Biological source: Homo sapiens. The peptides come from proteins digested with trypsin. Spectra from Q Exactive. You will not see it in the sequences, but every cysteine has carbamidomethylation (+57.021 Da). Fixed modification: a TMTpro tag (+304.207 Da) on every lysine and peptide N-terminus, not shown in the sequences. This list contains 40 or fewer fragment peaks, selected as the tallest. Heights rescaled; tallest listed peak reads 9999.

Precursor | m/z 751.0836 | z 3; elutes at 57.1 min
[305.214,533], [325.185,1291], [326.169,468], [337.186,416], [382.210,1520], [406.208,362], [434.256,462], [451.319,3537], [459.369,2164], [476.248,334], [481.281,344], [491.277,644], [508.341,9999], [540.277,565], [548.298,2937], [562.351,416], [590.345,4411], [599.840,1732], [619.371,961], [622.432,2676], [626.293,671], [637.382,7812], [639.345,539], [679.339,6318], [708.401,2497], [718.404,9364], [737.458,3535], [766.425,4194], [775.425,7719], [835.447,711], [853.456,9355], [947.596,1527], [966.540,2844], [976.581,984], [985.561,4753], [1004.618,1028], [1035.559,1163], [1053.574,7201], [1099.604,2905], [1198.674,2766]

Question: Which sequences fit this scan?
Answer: EGVQGPLNVSLSEEGK
Assignment confidence: 99%

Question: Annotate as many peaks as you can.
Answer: cleaved tag 305.214, int(PLN) 325.185, int(VQGP) 382.210, b1 434.256, y1 451.319, b2 491.277, y2 508.341, a3 562.351, b3 590.345, y3-H2O 619.371, y3 637.382, b4 718.404, y4 766.425, b5 775.425, y5-H2O 835.447, y5 853.456, y6 966.540, b7 985.561, y7-H2O 1035.559, y7 1053.574, b8 1099.604, b9 1198.674

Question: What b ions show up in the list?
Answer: b1, b2, b3, b4, b5, b7, b8 and b9.